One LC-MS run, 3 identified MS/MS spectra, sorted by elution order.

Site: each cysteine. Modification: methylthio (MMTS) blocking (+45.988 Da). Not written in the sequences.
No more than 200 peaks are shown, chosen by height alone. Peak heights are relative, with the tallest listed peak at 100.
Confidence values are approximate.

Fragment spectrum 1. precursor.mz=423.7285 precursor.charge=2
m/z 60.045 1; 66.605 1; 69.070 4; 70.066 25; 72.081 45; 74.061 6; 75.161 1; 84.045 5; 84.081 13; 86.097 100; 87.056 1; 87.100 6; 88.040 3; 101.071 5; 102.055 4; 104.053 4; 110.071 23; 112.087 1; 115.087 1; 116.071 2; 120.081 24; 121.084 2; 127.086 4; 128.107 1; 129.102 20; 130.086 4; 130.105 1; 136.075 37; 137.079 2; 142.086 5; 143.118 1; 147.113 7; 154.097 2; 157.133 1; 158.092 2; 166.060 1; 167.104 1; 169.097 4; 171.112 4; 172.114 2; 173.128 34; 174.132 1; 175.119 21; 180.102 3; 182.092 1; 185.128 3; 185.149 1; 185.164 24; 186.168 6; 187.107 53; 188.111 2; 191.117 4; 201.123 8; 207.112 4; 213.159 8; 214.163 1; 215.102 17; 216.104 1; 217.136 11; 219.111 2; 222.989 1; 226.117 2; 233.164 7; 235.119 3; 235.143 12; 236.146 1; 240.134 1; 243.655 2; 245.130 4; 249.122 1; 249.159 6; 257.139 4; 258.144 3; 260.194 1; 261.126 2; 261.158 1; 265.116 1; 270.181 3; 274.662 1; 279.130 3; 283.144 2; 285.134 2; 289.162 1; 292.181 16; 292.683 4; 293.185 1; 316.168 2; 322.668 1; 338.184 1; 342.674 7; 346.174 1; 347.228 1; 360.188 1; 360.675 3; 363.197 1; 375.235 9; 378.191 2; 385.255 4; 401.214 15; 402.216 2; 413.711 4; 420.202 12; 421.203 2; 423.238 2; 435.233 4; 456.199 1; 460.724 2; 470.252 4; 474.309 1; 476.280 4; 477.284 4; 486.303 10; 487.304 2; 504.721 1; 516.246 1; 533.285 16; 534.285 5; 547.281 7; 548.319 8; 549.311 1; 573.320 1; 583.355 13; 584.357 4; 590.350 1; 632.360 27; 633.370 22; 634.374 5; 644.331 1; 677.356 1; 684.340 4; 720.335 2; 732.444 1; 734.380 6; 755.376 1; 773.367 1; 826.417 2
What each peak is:
  175.119 y1+
  289.162 y2+
  420.202 y3+
  533.285 y4+
  632.360 y5+
  215.102 b2+
  158.092 y1-NH3+
  88.040 a1+
  187.107 a2+
  72.081 imm V
  86.097 imm L/I
  87.056 imm N
  104.053 imm M
  112.087 imm R-NH3
  87.100 imm L/I iso1
  188.111 a2+ iso1
  216.104 b2+ iso1
  421.203 y3+ iso1
  534.285 y4+ iso1
Suggested sequence: DVVLMNR - 90%
Mods: none | Calculated monoisotopic mass: 845.4429 Da | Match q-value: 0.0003 | Source protein: DNA-directed RNA polymerase I subunit RPA190 (RPA190, P10964) | Taxon: Saccharomyces cerevisiae

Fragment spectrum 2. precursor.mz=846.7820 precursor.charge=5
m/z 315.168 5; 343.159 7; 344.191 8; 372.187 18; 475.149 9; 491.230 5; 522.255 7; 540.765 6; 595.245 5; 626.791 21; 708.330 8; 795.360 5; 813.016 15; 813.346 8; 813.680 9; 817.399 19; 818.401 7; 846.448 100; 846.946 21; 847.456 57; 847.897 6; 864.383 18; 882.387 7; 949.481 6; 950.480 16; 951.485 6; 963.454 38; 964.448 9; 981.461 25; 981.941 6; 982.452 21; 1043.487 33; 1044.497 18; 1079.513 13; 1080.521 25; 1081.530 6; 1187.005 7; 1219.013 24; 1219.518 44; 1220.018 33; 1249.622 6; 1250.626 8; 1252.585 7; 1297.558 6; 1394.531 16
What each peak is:
  817.399 y7+
  1043.487 y9+
  522.255 y9++
  981.941 y18++
  1219.013 y22++
  813.016 y22+++
  343.159 b3+
  595.245 b5+
  708.330 b6+
  795.360 b7+
  882.387 b8+
  981.461 b9+
  491.230 b9++
  1080.521 b10+
  540.765 b10++
  1252.585 b12+
  626.791 b12++
  864.383 b8-H2O+
  963.454 b9-H2O+
  315.168 a3+
  372.187 internal VSQG
  475.149 internal PDM[+15.9949]D
  813.346 y22+++ iso1
  813.680 y22+++ iso2
  818.401 y7+ iso1
  1044.497 y9+ iso1
  1081.530 b10+ iso1
  1219.518 y22++ iso1
  1220.018 y22++ iso2
Suggested sequence: NDIHDLSSVVGDAVSQGVPDM[+15.9949]DGQTTDSSKDPEPNSEDKK - 90%
Mods: oxidation on M21 | Calculated monoisotopic mass: 4228.8826 Da | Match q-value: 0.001 | Source protein: Uncharacterized endoplasmic reticulum membrane protein YJR015W (YJR015W, P47090) | Taxon: Saccharomyces cerevisiae

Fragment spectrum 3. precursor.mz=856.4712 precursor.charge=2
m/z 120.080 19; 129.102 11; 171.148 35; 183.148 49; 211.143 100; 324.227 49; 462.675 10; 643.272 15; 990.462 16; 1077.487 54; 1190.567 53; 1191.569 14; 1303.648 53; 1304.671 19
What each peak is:
  643.272 y5+
  990.462 y8+
  1077.487 y9+
  1190.567 y10+
  1303.648 y11+
  129.102 y1-H2O+
  171.148 a2+
  183.148 internal PL-CO
  211.143 internal PL
  324.227 internal PLI
  120.080 imm F
  1191.569 y10+ iso1
Suggested sequence: VVPLIISSIFSYMDK - 90%
Mods: none | Calculated monoisotopic mass: 1710.9266 Da | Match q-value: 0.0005 | Source protein: Rho-GTPase-activating protein RGD2 (RGD2, P43556) | Taxon: Saccharomyces cerevisiae

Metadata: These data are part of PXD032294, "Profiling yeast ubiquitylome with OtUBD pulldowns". The material is from Saccharomyces cerevisiae. Recorded for this sample: material: whole cell lysate, affinity pulldown eluate; medium: YPD; time: mid-exponential phase. For digestion, trypsin was used. The spectra were recorded on Q Exactive.